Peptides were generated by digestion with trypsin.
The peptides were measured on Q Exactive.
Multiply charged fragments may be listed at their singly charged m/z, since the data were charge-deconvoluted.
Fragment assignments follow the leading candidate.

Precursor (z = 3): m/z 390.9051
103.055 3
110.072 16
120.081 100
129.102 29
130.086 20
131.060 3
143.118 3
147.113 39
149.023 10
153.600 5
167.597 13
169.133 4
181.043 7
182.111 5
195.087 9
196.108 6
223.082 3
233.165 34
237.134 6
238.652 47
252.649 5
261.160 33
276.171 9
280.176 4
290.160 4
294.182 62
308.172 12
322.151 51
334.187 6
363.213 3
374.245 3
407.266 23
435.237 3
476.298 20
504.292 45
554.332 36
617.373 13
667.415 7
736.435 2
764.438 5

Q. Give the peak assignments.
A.
ion	m/z
y1 +K	147.113
y2 +F	294.182
y3 +L	407.266
y4 +F	554.332
y5 +I	667.415
b3 +PVH	334.187
b3(2+)	167.597
b4(2+) +G	196.108
b5 +L	504.292
b5(2+)	252.649
b6 +I	617.373
b7 +F	764.438
y1-H2O	129.102
y1-NH3	130.086
y2-H2O	276.171
a2	169.133
a5	476.298
int. HG	195.087
int. IF-CO	233.165
int. VH	237.134
int. IF	261.160
int. HGL	308.172
int. LIF	374.245
imm. H	110.072
imm. F	120.081

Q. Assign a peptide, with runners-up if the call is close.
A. PVHGLIFLFK
P(correct): 0.99

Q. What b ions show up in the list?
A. b3, b4, b5, b6 and b7.

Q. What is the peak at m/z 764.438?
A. Assignment for m/z 764.438: b7, i.e. the first 7 residues (PVHGLIF), charge 1+.

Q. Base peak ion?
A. At m/z 120.081 the ion is imm. F, which denotes the immonium ion of phenylalanine.

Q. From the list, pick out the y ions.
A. y1, y2, y3, y4 and y5.